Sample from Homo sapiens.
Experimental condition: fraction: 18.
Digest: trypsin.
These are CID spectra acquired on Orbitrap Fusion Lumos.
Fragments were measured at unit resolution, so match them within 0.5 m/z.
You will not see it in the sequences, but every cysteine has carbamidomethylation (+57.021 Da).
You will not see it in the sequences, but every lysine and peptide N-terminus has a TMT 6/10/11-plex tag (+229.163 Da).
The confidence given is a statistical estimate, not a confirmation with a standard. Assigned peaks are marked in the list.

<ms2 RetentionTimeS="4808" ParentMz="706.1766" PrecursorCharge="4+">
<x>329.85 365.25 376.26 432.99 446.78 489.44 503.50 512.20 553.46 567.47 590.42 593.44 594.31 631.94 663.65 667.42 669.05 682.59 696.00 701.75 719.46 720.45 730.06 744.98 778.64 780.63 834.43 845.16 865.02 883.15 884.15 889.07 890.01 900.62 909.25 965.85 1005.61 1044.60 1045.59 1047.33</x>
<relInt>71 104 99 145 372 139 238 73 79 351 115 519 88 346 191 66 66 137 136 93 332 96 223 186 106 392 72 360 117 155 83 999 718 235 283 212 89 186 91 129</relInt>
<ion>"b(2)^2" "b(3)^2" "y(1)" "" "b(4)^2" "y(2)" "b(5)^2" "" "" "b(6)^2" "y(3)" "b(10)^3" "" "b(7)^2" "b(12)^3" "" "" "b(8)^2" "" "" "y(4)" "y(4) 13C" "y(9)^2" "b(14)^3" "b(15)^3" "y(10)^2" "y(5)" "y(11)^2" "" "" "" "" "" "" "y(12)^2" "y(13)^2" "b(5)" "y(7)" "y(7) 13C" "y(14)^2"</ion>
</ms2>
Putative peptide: KAAYLQETGKPLDETLK - 0.99
Mods: only the fixed ones
Formula: C117[13C]16H221N25[15N]4O36
Calculated monoisotopic mass: 2820.6772 Da
Precursor error: +0.0 ppm
Intensity explained: 64%
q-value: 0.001
Specificity: one end was not made by the enzyme
Residues whose order the peaks leave open: K1-A2, G9-K10, P11-L12